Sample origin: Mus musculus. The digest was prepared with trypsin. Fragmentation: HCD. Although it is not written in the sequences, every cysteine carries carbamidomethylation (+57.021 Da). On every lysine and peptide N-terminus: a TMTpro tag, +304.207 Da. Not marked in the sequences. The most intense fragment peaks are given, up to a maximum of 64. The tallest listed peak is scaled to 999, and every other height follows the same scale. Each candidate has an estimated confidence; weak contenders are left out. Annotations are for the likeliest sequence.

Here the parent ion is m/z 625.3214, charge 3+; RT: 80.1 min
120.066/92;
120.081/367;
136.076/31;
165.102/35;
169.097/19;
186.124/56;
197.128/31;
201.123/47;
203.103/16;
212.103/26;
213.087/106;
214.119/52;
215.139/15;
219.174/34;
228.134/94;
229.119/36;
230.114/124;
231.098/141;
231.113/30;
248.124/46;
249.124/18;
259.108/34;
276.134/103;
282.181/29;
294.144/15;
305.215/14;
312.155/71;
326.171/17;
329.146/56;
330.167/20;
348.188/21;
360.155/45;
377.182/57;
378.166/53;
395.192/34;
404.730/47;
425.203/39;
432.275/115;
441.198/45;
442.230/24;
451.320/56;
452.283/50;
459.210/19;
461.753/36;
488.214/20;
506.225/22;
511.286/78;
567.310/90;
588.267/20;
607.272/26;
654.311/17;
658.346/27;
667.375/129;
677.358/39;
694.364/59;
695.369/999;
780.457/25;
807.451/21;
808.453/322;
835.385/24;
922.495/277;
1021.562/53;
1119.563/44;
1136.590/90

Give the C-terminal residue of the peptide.
Residue: threonine (T).

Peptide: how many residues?
The peptide is 14 residues long.

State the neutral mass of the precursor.
1872.942 Da, obtained as 3 × (m/z − 1.00728).

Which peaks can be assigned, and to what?
y1 (120.066), y2 (248.124), y3 (395.192), b1 (452.283), b2 (567.310), b4 (695.369), b5 (808.453), b6 (922.495), b7 (1021.562), b8 (1136.590), y2-H2O (230.114), y2-NH3 (231.098), y3-H2O (377.182), y3-NH3 (378.166), y4-H2O (506.225), y5-H2O (607.272), y7-H2O (835.385), b4-H2O (677.358), b8-NH3 (1119.563), a4 (667.375), a5 (780.457), internal-NV-CO (186.124), internal-LT-H2O (197.128), internal-DL-CO (201.123), internal-NV (214.119), internal-LT (215.139), internal-LN (228.134), internal-DL (229.119), internal-FQ (276.134), internal-DLT-H2O (312.155), internal-NVD (329.146), internal-DLT (330.167), internal-LNVD (442.230), internal-DLTE (459.210), Imm-F (120.081), cleaved tag (305.215)

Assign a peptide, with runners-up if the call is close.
{"FDGALNVDLTEFQT": 0.99}

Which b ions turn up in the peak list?
b1, b2, b4, b5, b6, b7 and b8.

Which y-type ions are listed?
y1, y2 and y3.

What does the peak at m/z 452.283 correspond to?
The signal at m/z 452.283 is annotated b1: the first residue (F), charge 1+.

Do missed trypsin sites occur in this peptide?
No missed sites.